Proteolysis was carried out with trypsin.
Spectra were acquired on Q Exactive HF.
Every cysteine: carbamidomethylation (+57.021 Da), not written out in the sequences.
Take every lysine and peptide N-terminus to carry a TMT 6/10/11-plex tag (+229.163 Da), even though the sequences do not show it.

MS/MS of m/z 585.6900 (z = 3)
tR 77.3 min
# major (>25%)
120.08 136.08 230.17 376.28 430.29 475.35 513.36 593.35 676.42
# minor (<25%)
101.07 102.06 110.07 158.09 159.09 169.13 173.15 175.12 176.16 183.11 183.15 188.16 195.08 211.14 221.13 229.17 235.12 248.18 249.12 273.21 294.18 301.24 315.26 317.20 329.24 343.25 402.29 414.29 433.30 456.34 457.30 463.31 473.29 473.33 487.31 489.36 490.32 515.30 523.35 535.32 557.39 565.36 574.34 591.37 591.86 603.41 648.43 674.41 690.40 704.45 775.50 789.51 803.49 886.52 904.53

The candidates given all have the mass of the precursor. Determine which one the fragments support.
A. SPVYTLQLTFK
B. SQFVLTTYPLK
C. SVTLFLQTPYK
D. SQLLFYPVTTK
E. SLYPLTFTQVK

Option E: SLYPLTFTQVK. b and y ions with a match: 3 for A, 3 for B, 2 for C, 2 for D and 10 for E.

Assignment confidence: confident
Fragment annotation: [(376.28, "y1"), (230.17, "cleaved tag"), (593.35, "b3"), (120.08, "immonium F"), (136.08, "immonium Y"), (430.29, "b2"), (475.35, "y2"), (565.36, "a3"), (803.49, "b5"), (317.20, "b1"), (603.41, "y3"), (221.13, "int(TF-CO)"), (886.52, "b6-H2O"), (101.07, "immonium Q"), (183.15, "int(PL-CO)"), (402.29, "a2"), (704.45, "y4"), (775.50, "a5"), (904.53, "b6"), (690.40, "b4"), (211.14, "int(PL)"), (249.12, "int(TF)")]
Probably mixed in: ILGYIVEM[Oxidation]QSK [z=3] - b2 456.34, y2 463.31, b3 513.36, y3 591.37, b4 676.42, b5 789.51